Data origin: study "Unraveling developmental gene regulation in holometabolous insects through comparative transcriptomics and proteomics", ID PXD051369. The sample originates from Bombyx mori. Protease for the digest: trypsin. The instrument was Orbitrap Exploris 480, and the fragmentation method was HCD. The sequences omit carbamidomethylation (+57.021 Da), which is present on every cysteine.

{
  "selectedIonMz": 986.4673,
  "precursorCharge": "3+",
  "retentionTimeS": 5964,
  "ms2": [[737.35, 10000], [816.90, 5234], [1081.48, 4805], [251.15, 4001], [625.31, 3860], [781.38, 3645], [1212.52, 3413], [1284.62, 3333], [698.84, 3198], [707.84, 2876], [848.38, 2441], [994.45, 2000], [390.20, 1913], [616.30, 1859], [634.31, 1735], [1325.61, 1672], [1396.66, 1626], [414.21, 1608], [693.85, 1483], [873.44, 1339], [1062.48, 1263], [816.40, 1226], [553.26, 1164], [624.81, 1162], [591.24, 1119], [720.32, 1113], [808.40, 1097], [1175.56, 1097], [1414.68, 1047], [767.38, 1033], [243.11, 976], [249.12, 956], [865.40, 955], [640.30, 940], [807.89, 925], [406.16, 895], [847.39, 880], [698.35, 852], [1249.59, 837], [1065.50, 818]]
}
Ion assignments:
390.20,y3 +NEK
553.26,y4 +Y
640.30,y5 +S
737.35,y6 +P
865.40,y7 +Q
994.45,y8 +E
1081.48,y9 +S
1212.52,y10 +M
1325.61,y11 +L
1396.66,y12 +A
251.15,b2 +LH
414.21,b3 +Y
808.40,b7
1065.50,b10 +Q(deam)GA
634.31,b12++ +TT
1414.68,b13 +F
707.84,b13++
781.38,b14++ +F
816.90,b15++ +A
873.44,b16++ +L
720.32,y6-NH3
847.39,y7-H2O
848.38,y7-NH3
1249.59,b12-H2O
625.31,b12-H2O++
698.84,b13-H2O++
807.89,b15-H2O++
249.12,internal TF
591.24,internal PSYNE
Best match: LHYIGHSQ(deam)GATTFFALMSEQPSYNEK (confidence 90%)
Mods: deamidation on Q8
Intensity explained: 82%
Bond coverage: 16 of 25
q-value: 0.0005
Protein: Egg-specific protein (693022, Q17219)
Taxon: Bombyx mori
Order not fixed by the main ion series: L1-H2, I4-S7, Q8-A10, N24-K26